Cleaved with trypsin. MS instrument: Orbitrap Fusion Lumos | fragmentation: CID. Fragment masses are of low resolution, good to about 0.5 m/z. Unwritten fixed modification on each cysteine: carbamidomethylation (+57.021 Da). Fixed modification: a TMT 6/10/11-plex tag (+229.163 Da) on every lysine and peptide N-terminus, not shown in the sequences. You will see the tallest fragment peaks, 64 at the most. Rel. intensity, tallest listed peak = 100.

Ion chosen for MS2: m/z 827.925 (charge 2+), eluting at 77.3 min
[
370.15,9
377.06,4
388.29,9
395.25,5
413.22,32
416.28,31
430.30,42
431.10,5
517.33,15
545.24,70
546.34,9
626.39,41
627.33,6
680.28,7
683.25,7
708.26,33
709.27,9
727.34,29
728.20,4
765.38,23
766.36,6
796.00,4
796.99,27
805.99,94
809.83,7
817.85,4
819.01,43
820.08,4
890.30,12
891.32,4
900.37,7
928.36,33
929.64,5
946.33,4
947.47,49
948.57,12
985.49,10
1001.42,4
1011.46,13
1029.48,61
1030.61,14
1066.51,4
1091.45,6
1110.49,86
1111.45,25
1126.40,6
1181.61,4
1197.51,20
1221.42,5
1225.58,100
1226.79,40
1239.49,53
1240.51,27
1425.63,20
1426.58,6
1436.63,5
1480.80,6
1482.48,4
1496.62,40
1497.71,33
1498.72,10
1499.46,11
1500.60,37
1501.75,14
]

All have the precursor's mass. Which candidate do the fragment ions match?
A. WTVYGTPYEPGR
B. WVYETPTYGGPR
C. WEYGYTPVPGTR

Candidate C. The matched b and y ions number 6 for A, 3 for B and 16 for C.

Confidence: very strong, 99%
Peaks accounted for:
1225.58 → b8
1110.49 → y10
545.24 → b2
1029.48 → b6
1239.49 → y11
947.47 → y9
819.01 → precursor-H2O++
430.30 → y4
626.39 → y6
928.36 → b5
708.26 → b3
413.22 → y4-NH3
416.28 → b1
727.34 → y7
1240.51 → y11 isotope
1111.45 → y10 isotope
765.38 → b4
517.33 → a2
1030.61 → b6 isotope
1011.46 → b6-H2O
948.57 → y9 isotope
890.30 → y8
388.29 → a1
546.34 → b2 isotope
709.27 → b3 isotope
680.28 → a3
900.37 → a5
766.36 → b4 isotope
1126.40 → b7
1480.80 → b11
627.33 → y6 isotope
431.10 → y4 isotope
728.20 → y7 isotope
1001.42 → a6
891.32 → y8 isotope